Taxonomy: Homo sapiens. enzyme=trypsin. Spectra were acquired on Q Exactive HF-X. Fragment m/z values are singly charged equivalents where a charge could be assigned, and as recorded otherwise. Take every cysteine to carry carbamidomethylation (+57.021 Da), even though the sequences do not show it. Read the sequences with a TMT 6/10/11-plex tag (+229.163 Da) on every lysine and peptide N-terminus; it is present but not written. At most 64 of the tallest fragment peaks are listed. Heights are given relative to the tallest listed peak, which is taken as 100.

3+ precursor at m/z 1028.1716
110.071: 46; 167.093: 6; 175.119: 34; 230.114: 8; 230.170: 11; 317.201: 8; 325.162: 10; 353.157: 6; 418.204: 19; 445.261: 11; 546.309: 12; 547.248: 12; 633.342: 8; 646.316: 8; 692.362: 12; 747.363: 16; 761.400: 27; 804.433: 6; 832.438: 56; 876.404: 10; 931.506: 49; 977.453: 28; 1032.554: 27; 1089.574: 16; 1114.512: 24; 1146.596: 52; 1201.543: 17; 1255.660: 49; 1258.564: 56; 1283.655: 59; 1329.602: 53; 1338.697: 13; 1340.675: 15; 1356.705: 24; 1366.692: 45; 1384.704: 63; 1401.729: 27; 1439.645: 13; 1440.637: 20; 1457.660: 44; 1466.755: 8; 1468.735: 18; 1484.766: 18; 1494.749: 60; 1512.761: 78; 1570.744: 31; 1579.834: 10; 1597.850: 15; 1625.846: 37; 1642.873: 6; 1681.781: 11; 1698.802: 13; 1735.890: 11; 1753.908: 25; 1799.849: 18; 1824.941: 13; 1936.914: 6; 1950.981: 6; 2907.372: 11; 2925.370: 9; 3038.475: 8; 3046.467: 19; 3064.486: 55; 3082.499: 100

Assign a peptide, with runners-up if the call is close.
SQTSQAVTGGHTQIQAGSHTETVEQDR - secure, 99%

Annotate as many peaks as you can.
y1+ (175.12) | y3+ (418.20) | y4+ (547.25) | y5+ (646.32) | y6+ (747.36) | y7+ (876.40) | y8+ (977.45) | y9+ (1114.51) | y10+ (1201.54) | y11+ (1258.56) | y12+ (1329.60) | y13+ (1457.66) | y14+ (1570.74) | y15+ (1698.80) | y16+ (1799.85) | y17+ (1936.91) | b1+ (317.20) | b2+ (445.26) | b3+ (546.31) | b4+ (633.34) | b5+ (761.40) | b6+ (832.44) | b7+ (931.51) | b8+ (1032.55) | b9+ (1089.57) | b10+ (1146.60) | b11+ (1283.66) | b12+ (1384.70) | b13+ (1512.76) | b14+ (1625.85) | b15+ (1753.91) | b16+ (1824.94) | y13-H2O+ (1439.65) | y13-NH3+ (1440.64) | y15-NH3+ (1681.78) | b12-H2O+ (1366.69) | b13-H2O+ (1494.75) | b15-H2O+ (1735.89) | b18-H2O+ (1950.98) | a11+ (1255.66) | a12+ (1356.71) | a13+ (1484.77) | a14+ (1597.85) | parent+ (3082.50) | internal QT (230.11) | internal TGGH (353.16) | imm. H (110.07) | tag ion (230.17)

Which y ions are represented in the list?
y1, y3, y4, y5, y6, y7, y8, y9, y10, y11, y12, y13, y14, y15, y16 and y17.

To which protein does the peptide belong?
Cornulin (CRNN, Q9UBG3), residues 336 to 362.